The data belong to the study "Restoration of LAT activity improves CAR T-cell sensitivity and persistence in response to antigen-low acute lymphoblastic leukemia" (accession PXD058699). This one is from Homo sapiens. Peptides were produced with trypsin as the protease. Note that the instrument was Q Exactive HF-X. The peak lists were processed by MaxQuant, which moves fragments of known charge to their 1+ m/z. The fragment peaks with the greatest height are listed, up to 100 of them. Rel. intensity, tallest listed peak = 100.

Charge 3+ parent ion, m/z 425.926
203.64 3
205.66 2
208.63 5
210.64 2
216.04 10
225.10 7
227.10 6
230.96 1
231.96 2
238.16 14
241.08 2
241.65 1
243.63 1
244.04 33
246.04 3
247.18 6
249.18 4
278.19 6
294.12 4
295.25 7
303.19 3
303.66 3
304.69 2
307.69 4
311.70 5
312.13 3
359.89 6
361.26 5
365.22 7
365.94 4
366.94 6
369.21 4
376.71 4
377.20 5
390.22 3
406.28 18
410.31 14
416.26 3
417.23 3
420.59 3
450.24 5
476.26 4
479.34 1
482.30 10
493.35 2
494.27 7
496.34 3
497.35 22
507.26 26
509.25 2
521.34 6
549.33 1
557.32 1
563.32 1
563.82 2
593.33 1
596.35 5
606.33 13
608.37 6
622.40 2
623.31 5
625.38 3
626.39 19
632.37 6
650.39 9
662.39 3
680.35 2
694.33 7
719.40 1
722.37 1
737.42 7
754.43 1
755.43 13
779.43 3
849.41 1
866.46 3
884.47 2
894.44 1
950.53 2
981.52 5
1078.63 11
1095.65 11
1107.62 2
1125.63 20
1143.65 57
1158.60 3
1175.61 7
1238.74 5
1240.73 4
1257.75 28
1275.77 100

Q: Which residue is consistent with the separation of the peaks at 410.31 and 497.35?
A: Spacing 87.04 -> serine (S), residue mass 87.03.

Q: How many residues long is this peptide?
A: Number of residues: 10.

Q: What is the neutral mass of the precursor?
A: The value is 1274.756 Da, the product of (m/z − 1.00728) and 3.

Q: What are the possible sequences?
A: R(+6)K(+4)PEEESPR(+6)K(+4) (99%)

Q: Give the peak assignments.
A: 1275.77 (prec), 497.35 (y4), 1125.63 (b9), 626.39 (y5), 410.31 (y3), 755.43 (y6), 650.39 (b5), 295.25 (b2), 737.42 (y6-H2O), 521.34 (b4), 632.37 (b5-H2O), 608.37 (y5-H2O), 981.52 (y8), 369.21 (y6-H2O 2+), 249.18 (y4 2+), 779.43 (b6), 390.22 (b6 2+), 866.46 (b7), 304.69 (y5-H2O 2+), 1107.62 (b9-H2O), 205.66 (y3 2+), 884.47 (y7), 563.32 (b9 2+), 479.34 (y4-H2O), 557.32 (y9 2+)

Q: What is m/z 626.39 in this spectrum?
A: m/z 626.39 is labelled y5, which refers to the last 5 residues (ESPRK), charge 1+.

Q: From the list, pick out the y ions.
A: y3, y4, y5, y6, y7, y8 and y9.

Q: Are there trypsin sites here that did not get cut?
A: Zero missed sites.

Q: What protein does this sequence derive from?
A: Nuclear autoantigenic sperm protein (NASP, P49321), residues 720 to 729.